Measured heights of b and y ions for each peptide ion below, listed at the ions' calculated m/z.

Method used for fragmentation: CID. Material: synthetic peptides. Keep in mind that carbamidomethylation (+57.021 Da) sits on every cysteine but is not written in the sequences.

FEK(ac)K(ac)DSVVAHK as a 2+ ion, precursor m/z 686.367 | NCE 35
277.118 = 0.07 <b2>
284.172 = 0.14 <y2>
355.209 = 0.28 <y3>
366.682 = 0.04 <b5++>
410.198 = 0.01 <b6++>
447.224 = 0.26 <b3>
454.277 = 0.27 <y4>
463.259 = 0.01 <y8++>
509.266 = 0.01 <b8++>
544.785 = 0.04 <b9++>
548.311 = 1.00 <y9++>
553.346 = 0.13 <y5>
612.833 = 0.14 <y10++>
617.329 = 0.13 <b4>
640.378 = 0.35 <y6>
732.356 = 0.24 <b5>
755.405 = 0.50 <y7>
819.388 = 0.02 <b6>
918.457 = 0.10 <b7>
925.510 = 0.44 <y8>
1017.525 = 0.15 <b8>
1088.562 = 0.13 <b9>
1095.616 = 0.20 <y9>
1224.658 = 0.05 <y10>
1225.621 = 0.16 <b10>

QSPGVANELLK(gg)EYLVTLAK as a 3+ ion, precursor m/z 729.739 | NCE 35
216.098 = 0.03 <b2>
218.150 = 0.03 <y2>
331.234 = 0.09 <y3>
432.282 = 0.46 <y4>
469.241 = 0.09 <b5>
531.350 = 0.46 <y5>
589.843 = 0.77 <y9++>
644.434 = 0.49 <y6>
646.385 = 0.26 <y10++>
654.321 = 0.06 <b7>
702.927 = 0.14 <y11++>
767.448 = 0.14 <y12++>
783.363 = 0.09 <b8>
807.497 = 0.57 <y7>
824.469 = 0.14 <y13++>
859.988 = 0.80 <y14++>
878.467 = 0.31 <b15++>
896.447 = 0.03 <b9>
909.522 = 0.09 <y15++>
936.540 = 0.54 <y8>
938.033 = 0.34 <y16++>
986.559 = 1.00 <y17++>
1009.531 = 0.06 <b10>
1021.052 = 0.06 <b18++>
1030.075 = 0.03 <y18++>
1178.678 = 0.14 <y9>
1291.762 = 0.06 <y10>

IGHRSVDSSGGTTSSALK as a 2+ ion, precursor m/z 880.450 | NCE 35
308.172 = 0.01 <b3>
331.234 = 0.03 <y3>
418.266 = 0.04 <y4>
464.273 = 0.03 <b4>
498.746 = 0.03 <b10++>
505.298 = 0.05 <y5>
555.767 = 0.02 <y12++>
577.781 = 0.02 <b12++>
606.346 = 0.05 <y6>
628.305 = 0.06 <b13++>
650.373 = 0.07 <b6>
671.821 = 0.03 <b14++>
707.393 = 0.04 <y7>
715.337 = 0.04 <b15++>
726.868 = 0.04 <y15++>
750.856 = 0.41 <b16++>
764.415 = 0.04 <y8>
765.400 = 1.00 <b7>
795.398 = 0.12 <y16++>
807.398 = 0.52 <b17++>
821.436 = 0.05 <y9>
823.908 = 0.05 <y17++>
852.432 = 0.03 <b8>
908.468 = 0.03 <y10>
939.464 = 0.03 <b9>
995.500 = 0.81 <y11>
996.486 = 0.42 <b10>
1053.507 = 0.05 <b11>
1110.527 = 0.07 <y12>
1154.555 = 0.04 <b12>
1209.596 = 0.02 <y13>
1255.603 = 0.02 <b13>
1296.628 = 0.05 <y14>
1342.635 = 0.02 <b14>
1429.667 = 0.02 <b15>
1500.704 = 0.09 <b16>
1613.788 = 0.05 <b17>

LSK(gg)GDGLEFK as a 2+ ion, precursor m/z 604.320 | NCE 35
201.123 = 0.02 <b2>
294.181 = 0.21 <y2>
423.224 = 0.09 <y3>
443.261 = 0.25 <b3>
457.733 = 0.02 <b8++>
500.283 = 0.04 <b4>
504.261 = 1.00 <y8++>
531.267 = 0.03 <b9++>
536.308 = 0.05 <y4>
547.777 = 0.98 <y9++>
593.329 = 0.22 <y5>
615.310 = 0.06 <b5>
672.331 = 0.04 <b6>
708.356 = 0.08 <y6>
765.378 = 0.65 <y7>
785.415 = 0.07 <b7>
914.458 = 0.19 <b8>
1007.516 = 0.09 <y8>
1061.526 = 0.12 <b9>
1094.548 = 0.04 <y9>

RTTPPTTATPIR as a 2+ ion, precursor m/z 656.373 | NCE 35
258.156 = 0.04 <b2>
288.203 = 0.01 <y2>
359.204 = 0.18 <b3>
385.256 = 0.20 <y3>
413.725 = 0.02 <b8++>
428.748 = 0.08 <y8++>
456.257 = 0.02 <b4>
464.248 = 0.07 <b9++>
477.274 = 0.54 <y9++>
486.303 = 0.10 <y4>
512.775 = 0.04 <b10++>
527.798 = 0.03 <y10++>
553.309 = 0.03 <b5>
557.341 = 0.11 <y5>
569.317 = 0.09 <b11++>
578.322 = 0.03 <y11++>
755.405 = 0.12 <b7>
759.436 = 0.06 <y7>
826.442 = 0.26 <b8>
856.489 = 0.18 <y8>
927.489 = 1.00 <b9>
953.541 = 0.88 <y9>
1024.542 = 0.01 <b10>
1054.589 = 0.38 <y10>
1137.626 = 0.92 <b11>
1155.637 = 0.83 <y11>

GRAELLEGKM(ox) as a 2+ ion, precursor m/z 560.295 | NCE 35
166.053 = 0.07 <y1>
294.148 = 0.05 <y2>
297.152 = 0.05 <y5++>
351.170 = 0.27 <y3>
414.210 = 0.13 <b4>
477.772 = 0.10 <b9++>
480.212 = 0.08 <y4>
527.294 = 0.23 <b5>
593.296 = 0.05 <y5>
640.378 = 0.48 <b6>
706.380 = 0.07 <y6>
769.420 = 1.00 <b7>
826.442 = 0.47 <b8>
906.460 = 0.03 <y8>
954.537 = 0.42 <b9>

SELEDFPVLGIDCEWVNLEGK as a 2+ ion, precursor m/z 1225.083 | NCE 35
446.261 = 0.04 <y4>
459.209 = 0.02 <b4>
560.304 = 0.18 <y5>
574.235 = 0.05 <b5>
659.372 = 0.07 <y6>
721.304 = 0.15 <b6>
766.874 = 0.03 <y13++>
816.409 = 0.01 <y14++>
818.357 = 0.02 <b7>
845.452 = 0.14 <y7>
864.935 = 0.06 <y15++>
917.425 = 0.13 <b8>
938.469 = 0.26 <y16++>
974.494 = 0.07 <y8>
995.983 = 0.03 <y17++>
1030.509 = 0.28 <b9>
1060.504 = 0.07 <y18++>
1087.531 = 0.21 <b10>
1117.046 = 0.04 <y19++>
1134.525 = 0.15 <y9>
1181.567 = 0.07 <y20++>
1200.615 = 0.22 <b11>
1249.552 = 0.42 <y10>
1315.642 = 0.05 <b12>
1362.636 = 0.12 <y11>
1419.657 = 1.00 <y12>
1475.672 = 0.04 <b13>
1532.741 = 0.43 <y13>
1604.715 = 0.04 <b14>
1631.810 = 0.05 <y14>
1728.863 = 0.70 <y15>
1790.794 = 0.03 <b15>
1875.931 = 0.04 <y16>
1889.863 = 0.08 <b16>
1990.958 = 0.03 <y17>

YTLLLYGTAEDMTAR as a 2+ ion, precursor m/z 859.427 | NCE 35
347.204 = 0.05 <y3>
378.202 = 0.10 <b3>
397.179 = 0.05 <y7++>
476.214 = 0.02 <y9++>
478.244 = 0.07 <y4>
491.286 = 0.12 <b4>
593.271 = 0.22 <y5>
604.370 = 0.37 <b5>
614.287 = 0.07 <y11++>
670.829 = 0.10 <y12++>
722.314 = 0.46 <y6>
727.371 = 0.15 <y13++>
767.434 = 0.51 <b6>
777.895 = 0.05 <y14++>
793.351 = 0.37 <y7>
824.455 = 0.22 <b7>
894.399 = 0.29 <y8>
925.503 = 0.10 <b8>
951.420 = 1.00 <y9>
996.540 = 0.10 <b9>
1114.483 = 0.98 <y10>
1125.583 = 0.15 <b10>
1227.567 = 0.39 <y11>
1240.610 = 0.05 <b11>
1340.651 = 0.10 <y12>
1371.650 = 0.07 <b12>
1472.698 = 0.07 <b13>
1543.735 = 0.07 <b14>

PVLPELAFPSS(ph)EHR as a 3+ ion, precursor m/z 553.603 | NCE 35
175.119 = 0.03 <y1>
197.128 = 0.11 <b2>
304.613 = 0.01 <y4++>
310.213 = 0.15 <b3>
312.178 = 0.06 <y2>
348.129 = 0.18 <y5++>
396.655 = 0.80 <y6++>
407.265 = 0.02 <b4>
441.220 = 0.07 <y3>
470.190 = 0.55 <y7++>
505.708 = 0.09 <y8++>
536.308 = 0.24 <b5>
608.219 = 0.10 <y4>
626.772 = 0.16 <y10++>
649.392 = 0.22 <b6>
675.298 = 0.72 <y11++>
695.251 = 0.46 <y5>
720.429 = 1.00 <b7>
731.840 = 0.70 <y12++>
742.845 = 0.04 <b13++>
781.374 = 0.15 <y13++>
792.304 = 0.73 <y6>
867.497 = 0.36 <b8>
939.372 = 0.09 <y7>
1010.409 = 0.02 <y8>

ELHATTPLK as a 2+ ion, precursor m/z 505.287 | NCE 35
357.250 = 0.10 <y3>
380.193 = 0.30 <b3>
384.224 = 1.00 <y7++>
440.766 = 0.30 <y8++>
458.297 = 0.10 <y4>
559.345 = 0.20 <y5>
630.382 = 0.40 <y6>
767.441 = 0.20 <y7>

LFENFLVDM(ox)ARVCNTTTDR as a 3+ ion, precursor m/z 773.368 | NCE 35
261.160 = 0.10 <b2>
354.170 = 0.01 <y6++>
390.202 = 0.04 <b3>
391.194 = 0.03 <y3>
434.185 = 0.02 <y7++>
483.719 = 0.02 <y8++>
492.241 = 0.03 <y4>
504.245 = 0.05 <b4>
561.770 = 0.13 <y9++>
593.289 = 0.04 <y5>
597.288 = 0.10 <y10++>
651.314 = 0.15 <b5>
670.806 = 0.14 <y11++>
676.837 = 0.06 <b11++>
707.332 = 0.06 <y6>
726.371 = 0.05 <b12++>
728.319 = 0.63 <y12++>
764.398 = 0.32 <b6>
777.854 = 0.02 <y13++>
806.387 = 0.03 <b13++>
834.396 = 0.72 <y14++>
863.466 = 0.13 <b7>
867.362 = 0.04 <y7>
907.930 = 0.27 <y15++>
913.932 = 0.01 <b15++>
964.951 = 0.33 <y16++>
966.431 = 0.14 <y8>
978.493 = 0.04 <b8>
1014.979 = 0.04 <b17++>
1029.473 = 1.00 <y17++>
1072.493 = 0.03 <b18++>
1103.007 = 0.06 <y18++>
1122.532 = 0.01 <y9>
1125.529 = 0.02 <b9>
1196.566 = 0.01 <b10>
1340.604 = 0.01 <y11>